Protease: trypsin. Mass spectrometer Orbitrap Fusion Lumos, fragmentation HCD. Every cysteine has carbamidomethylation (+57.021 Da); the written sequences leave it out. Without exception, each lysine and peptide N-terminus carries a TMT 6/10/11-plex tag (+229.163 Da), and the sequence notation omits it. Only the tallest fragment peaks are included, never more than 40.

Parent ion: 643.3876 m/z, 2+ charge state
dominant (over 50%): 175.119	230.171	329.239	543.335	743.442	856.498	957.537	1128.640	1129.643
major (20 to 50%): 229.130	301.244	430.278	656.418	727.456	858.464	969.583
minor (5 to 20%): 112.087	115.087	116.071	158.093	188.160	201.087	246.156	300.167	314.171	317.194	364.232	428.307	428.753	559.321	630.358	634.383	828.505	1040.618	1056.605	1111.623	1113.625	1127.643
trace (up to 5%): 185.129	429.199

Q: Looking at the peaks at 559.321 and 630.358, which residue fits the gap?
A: Measured gap 71.037 versus residue mass 71.037: a match to alanine (A).

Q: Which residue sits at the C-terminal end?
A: Arginine [R].

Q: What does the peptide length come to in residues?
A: Number of residues: 10.

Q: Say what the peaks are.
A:
| m/z | ion |
|---|---|
| 112.09 | R-NH3 immonium |
| 158.09 | y1-NH3+ |
| 175.12 | y1+ |
| 185.13 | internal-LA |
| 201.09 | internal-AE |
| 229.13 | y2-NH3+ |
| 230.17 | tag ion |
| 246.16 | y2+ |
| 300.17 | y3-NH3+ |
| 301.24 | a1+ |
| 314.17 | internal-LAE |
| 317.19 | y3+ |
| 329.24 | b1+ |
| 428.31 | b2+ |
| 429.20 | internal-DLAE |
| 430.28 | y4+ |
| 543.34 | b3+ |
| 559.32 | y5+ |
| 630.36 | y6+ |
| 634.38 | parent-H2O++ |
| 656.42 | b4+ |
| 727.46 | b5+ |
| 743.44 | y7+ |
| 828.51 | a6+ |
| 856.50 | b6+ |
| 858.46 | y8+ |
| 957.54 | y9+ |
| 969.58 | b7+ |
| 1040.62 | b8+ |

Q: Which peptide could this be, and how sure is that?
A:
#1 VVDLAELAAR (confidence 0.99)

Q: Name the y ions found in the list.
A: y1, y2, y3, y4, y5, y6, y7, y8 and y9.

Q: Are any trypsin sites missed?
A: It has none.

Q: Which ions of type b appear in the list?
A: b1, b2, b3, b4, b5, b6, b7 and b8.